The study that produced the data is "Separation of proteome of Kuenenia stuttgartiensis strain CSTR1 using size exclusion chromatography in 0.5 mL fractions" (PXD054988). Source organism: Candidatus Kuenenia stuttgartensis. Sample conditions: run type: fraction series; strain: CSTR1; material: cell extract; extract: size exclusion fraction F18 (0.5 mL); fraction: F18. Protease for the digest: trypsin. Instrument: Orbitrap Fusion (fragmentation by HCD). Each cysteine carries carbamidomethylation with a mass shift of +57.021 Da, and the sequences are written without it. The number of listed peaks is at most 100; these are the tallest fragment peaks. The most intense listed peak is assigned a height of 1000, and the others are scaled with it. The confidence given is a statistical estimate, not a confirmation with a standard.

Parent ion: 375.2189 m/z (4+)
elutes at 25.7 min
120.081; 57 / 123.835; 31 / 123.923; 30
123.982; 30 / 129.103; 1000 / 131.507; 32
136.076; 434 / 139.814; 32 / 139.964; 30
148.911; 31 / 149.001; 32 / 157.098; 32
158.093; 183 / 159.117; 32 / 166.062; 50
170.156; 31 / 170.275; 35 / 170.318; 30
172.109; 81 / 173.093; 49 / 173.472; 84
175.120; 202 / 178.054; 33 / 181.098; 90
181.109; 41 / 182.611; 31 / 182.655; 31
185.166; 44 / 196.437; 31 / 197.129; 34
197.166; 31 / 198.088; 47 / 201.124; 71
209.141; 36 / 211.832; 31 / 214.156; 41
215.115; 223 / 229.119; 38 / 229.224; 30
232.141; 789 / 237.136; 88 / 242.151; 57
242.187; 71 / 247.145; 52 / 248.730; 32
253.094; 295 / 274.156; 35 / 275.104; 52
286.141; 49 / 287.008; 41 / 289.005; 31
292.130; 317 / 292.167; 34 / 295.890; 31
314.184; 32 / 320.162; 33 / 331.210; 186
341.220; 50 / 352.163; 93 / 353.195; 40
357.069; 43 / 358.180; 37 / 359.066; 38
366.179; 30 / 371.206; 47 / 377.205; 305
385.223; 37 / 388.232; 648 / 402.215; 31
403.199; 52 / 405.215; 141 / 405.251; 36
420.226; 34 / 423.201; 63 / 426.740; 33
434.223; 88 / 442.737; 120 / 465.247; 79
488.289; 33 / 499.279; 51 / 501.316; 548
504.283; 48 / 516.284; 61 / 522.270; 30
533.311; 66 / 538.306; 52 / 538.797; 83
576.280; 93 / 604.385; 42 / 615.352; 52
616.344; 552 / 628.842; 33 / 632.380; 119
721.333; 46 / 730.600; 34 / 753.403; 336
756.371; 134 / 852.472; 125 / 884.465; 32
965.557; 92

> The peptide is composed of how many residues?
Residue count: 13.

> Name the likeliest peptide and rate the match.
IKYQLVHDLGVGR
Confidence: secure, 99%
Other contenders: -

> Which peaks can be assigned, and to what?
- 129.10: int GV-CO
- 232.14: y2
- 388.23: y4
- 616.34: y6
- 501.32: y5
- 136.08: Imm-Y
- 753.40: y7
- 292.13: int YQ
- 377.21: y7++
- 253.09: int HD
- 215.12: y2-NH3
- 175.12: y1
- 331.21: y3
- 158.09: y1-NH3
- 405.22: int YQL
- 852.47: y8
- 352.16: int VHD
- 965.56: y9
- 237.14: int VH
- 538.80: y10-NH3++
- 465.25: int LVHD
- 201.12: int DL-CO
- 242.19: b2
- 533.31: b4
- 423.20: int HDLG
- 516.28: b4-NH3
- 242.15: int QL
- 538.31: y10-H2O++
- 499.28: b8++
- 341.22: int QLV
- 286.14: int DLG
- 504.28: int YQLV
- 371.21: y4-NH3
- 214.16: int QL-CO
- 229.12: int DL
- 405.25: b3
- 209.14: int VH-CO
- 292.17: int KY
- 420.23: int KYQ
- 426.74: y8++
- 628.84: y11++
- 314.18: y3-NH3
- 157.10: int GV
- 366.18: int HDL

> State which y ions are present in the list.
y1, y2, y3, y4, y5, y6, y7, y8, y9 and y11.

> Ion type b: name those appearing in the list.
b2, b3, b4 and b8.

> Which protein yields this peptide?
Alkyl hydroperoxide reductase C (kustc0541, Q1PVM6, Kuenenia stuttgartiensis), residues 133 to 145; the same sequence is also encoded elsewhere (other genes: 2).

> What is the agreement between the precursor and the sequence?
The calculated m/z is 375.2189, so the error is +0.1 ppm.